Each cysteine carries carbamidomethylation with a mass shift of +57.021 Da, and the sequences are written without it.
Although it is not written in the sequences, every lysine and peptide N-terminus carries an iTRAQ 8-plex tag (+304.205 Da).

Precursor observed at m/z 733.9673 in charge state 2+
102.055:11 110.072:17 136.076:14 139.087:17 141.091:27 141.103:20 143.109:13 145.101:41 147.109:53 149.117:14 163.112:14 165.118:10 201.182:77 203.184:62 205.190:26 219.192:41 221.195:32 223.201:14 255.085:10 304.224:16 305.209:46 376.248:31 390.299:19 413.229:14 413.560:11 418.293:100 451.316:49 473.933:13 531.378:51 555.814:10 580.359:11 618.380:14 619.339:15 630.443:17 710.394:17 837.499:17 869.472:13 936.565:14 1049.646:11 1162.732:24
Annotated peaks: y1+ (451.316) | y2+ (580.359) | y5+ (837.499) | y6+ (936.565) | y7+ (1049.646) | b1+ (418.293) | b2+ (531.378) | b3+ (630.443) | a1+ (390.299) | immonium E (102.055) | whole tag (305.209)
Possible identities:
1) ILVGSLEK	very high
Chemical formula: C53[13C]14H119N15[15N]2O18
Matched intensity: 34%

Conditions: The specimen is from Capra hircus. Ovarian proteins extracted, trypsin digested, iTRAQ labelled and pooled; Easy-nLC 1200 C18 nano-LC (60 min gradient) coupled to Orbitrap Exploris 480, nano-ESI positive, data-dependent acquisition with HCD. Sample details: strain: Anhui white goat; material: ovary; itraq mix: prepubertal and pubertal ovaries. The digestion used trypsin.